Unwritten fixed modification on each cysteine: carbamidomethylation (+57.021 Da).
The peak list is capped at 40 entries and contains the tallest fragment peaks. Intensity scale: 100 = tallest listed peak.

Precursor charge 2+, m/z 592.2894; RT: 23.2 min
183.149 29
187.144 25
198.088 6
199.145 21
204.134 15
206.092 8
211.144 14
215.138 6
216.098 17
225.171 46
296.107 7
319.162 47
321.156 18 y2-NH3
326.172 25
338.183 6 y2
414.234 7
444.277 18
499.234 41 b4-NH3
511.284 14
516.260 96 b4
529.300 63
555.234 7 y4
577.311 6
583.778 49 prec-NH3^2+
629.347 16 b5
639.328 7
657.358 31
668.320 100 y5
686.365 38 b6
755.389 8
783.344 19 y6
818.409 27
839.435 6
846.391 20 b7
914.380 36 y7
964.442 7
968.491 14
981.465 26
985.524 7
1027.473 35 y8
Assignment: RLMDLGCYR (confident)
PTMs: only the fixed ones | Calculated mass: 1182.5638 Da | Precursor mass error: +0.4 ppm | Intensity explained: 49% | Bonds covered: 7 of 8
Likely interfering peptide: VVNTLGAPIDGK, charge 2, m/z 592.34; its peaks: 199.145 b2 | 204.134 y2 | 319.162 y3 | 414.234 b4 | 529.300 y5 | 657.358 y7 | 985.524 y10

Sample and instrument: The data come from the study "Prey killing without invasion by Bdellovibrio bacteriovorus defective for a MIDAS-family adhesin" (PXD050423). Recorded for this sample: organism: Escherichia coli prey with Bdellovibrio bacteriovorus predator; strain: B. bacteriovorus HD100 Δbd0875 on E. coli S17-1; material: empty bdelloplasts enriched by Percoll gradient; genotype: predator deletion of bd0875 (MIDAS adhesin). Protease: trypsin. Instrument: Q Exactive, HCD.